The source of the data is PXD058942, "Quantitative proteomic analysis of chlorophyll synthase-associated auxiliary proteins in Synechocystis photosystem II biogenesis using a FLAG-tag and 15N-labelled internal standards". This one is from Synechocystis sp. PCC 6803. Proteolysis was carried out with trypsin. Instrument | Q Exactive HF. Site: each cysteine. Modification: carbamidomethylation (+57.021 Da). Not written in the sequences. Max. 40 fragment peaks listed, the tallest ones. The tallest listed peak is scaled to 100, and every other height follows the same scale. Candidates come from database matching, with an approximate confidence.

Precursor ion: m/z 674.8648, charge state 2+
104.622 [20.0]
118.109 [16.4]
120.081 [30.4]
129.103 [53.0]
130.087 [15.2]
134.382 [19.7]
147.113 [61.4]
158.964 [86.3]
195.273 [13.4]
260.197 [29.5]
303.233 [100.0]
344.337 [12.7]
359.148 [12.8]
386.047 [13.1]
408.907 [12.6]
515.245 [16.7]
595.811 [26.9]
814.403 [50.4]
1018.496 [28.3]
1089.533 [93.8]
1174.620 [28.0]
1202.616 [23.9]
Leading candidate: RQELASEFGALK - fairly high
Theoretical neutral mass: 1347.7147 Da
Share of listed intensity explained: 54%
Taxon: Synechocystis sp.
Measured neutral mass: 1347.715 Da
Residues the ladder does not order: R1-E7, F8-G9
Annotated peaks: 147.113 y1; 260.197 y2; 814.403 b7; 1018.496 b9; 1089.533 b10; 1202.616 b11; 129.103 y1-H2O; 130.087 y1-NH3; 1174.620 y11-H2O; 120.081 immonium F